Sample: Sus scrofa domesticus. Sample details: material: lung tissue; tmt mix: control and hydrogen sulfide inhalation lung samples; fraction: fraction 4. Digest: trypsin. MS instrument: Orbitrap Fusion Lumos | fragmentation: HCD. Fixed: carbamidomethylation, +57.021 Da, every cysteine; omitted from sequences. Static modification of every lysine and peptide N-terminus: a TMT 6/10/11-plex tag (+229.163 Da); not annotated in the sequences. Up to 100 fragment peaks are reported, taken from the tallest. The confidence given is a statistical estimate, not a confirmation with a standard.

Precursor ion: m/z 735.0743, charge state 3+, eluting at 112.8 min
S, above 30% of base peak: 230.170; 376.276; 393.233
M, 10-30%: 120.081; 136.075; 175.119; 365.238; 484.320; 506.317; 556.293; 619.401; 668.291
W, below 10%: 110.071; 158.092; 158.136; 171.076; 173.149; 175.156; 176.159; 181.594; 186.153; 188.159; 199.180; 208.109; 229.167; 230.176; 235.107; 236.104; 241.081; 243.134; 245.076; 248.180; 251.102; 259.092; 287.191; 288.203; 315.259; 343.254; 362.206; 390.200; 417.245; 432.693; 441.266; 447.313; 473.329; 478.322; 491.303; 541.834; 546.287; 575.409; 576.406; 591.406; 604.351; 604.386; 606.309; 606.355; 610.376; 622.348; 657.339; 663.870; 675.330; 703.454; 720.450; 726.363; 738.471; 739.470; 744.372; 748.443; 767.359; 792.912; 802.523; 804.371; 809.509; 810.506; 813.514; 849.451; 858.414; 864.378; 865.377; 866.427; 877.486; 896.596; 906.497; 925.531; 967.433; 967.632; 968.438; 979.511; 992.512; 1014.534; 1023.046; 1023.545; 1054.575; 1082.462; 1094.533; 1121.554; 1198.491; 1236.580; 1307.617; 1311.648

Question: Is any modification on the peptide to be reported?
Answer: No, nothing to report.

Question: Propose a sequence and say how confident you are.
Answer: YLIEEDEDAYKK (prob. 0.99)

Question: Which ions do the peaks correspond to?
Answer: 136.075 is immonium Y, 230.170 is cleaved tag, 365.238 is a1, 376.276 is y1, 393.233 is b1, 478.322 is a2, 484.320 is y4(2+), 506.317 is b2, 541.834 is y5(2+), 591.406 is a3, 606.355 is y6(2+), 619.401 is b3, 663.870 is y7(2+), 720.450 is a4, 748.443 is b4, 792.912 is y9(2+), 849.451 is y10(2+), 877.486 is b5, 896.596 is y3, 967.632 is y4, 992.512 is b6, 1121.554 is b7, 1236.580 is b8, 1307.617 is b9
Looks chimeric with: GPGDTSNFDDYEEEEIR/3 at m/z 734.66, with 175.119 is y1, 288.203 is y2, 417.245 is y3, 441.266 is b3, 546.287 is y4, 556.293 is b4, 657.339 is b5, 675.330 is y5, 744.372 is b6, 804.371 is y6, 858.414 is b7, 967.433 is y7, 1082.462 is y8